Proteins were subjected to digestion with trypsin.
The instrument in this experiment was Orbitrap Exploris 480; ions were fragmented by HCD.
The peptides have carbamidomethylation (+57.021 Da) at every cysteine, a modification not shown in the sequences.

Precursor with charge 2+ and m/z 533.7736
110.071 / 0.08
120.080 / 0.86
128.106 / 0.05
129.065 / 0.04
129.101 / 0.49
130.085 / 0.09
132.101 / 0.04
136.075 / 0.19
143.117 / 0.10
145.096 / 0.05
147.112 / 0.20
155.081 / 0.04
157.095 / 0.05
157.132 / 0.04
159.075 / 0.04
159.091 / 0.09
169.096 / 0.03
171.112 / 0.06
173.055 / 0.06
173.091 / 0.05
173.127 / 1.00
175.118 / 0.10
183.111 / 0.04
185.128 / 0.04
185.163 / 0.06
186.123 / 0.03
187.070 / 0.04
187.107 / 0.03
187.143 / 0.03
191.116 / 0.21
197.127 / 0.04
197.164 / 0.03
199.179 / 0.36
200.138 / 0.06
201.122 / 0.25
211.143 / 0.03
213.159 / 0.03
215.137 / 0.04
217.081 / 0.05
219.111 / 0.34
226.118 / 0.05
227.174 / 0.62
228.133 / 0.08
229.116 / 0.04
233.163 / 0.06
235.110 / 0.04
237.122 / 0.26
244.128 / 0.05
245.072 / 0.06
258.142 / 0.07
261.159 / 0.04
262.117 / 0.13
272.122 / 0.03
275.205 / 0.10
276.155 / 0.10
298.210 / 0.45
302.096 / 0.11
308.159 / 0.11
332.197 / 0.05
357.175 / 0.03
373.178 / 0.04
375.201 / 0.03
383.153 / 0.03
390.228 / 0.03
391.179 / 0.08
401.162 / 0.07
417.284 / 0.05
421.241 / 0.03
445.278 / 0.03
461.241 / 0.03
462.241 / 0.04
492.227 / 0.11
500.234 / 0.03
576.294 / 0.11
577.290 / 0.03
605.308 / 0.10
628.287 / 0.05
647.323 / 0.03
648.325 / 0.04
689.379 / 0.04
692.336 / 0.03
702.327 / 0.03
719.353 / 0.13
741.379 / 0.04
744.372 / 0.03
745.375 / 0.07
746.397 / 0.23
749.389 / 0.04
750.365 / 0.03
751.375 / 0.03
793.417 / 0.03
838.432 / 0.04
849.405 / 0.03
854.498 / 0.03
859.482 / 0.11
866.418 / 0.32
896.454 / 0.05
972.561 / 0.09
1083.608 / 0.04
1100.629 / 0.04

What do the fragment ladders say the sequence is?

For precursor m/z 533.7736 and charge 2+: neutral mass 1065.533 Da.

The y series goes from the C-terminus, and its starting value is water plus a proton (19.018):
y1 147.112: +128.094 = K
y2 276.155: +129.043 = E
y3 391.179: +115.024 = D
y4 492.227: +101.048 = T
y5 605.308: +113.081 = L/I
y6 719.353: +114.045 = N
y7 866.418: +147.065 = F
From the last y ion to the whole peptide (MH+): 200.12 = a gap that fits L/I + S, or T + V (order open)

Sequence with mass gaps: <gap 200.12>FNLTDEK. Any L could be I.

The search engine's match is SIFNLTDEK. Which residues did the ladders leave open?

200.12 = SI (calculated 200.116)
Peptide mass: 1065.534 Da (calculated).

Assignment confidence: near certain, 99%
Assignments: Imm-F (120.080) | y1-H2O+ (129.101) | y1-NH3+ (130.085) | y1+ (147.112) | a2+ (173.127) | b2-H2O+ (183.111) | b2+ (201.122) | y2-H2O+ (258.142) | y2+ (276.155) | int IFN (375.201) | y3+ (391.179) | y4+ (492.227) | y5+ (605.308) | y6-NH3+ (702.327) | y6+ (719.353) | y7+ (866.418)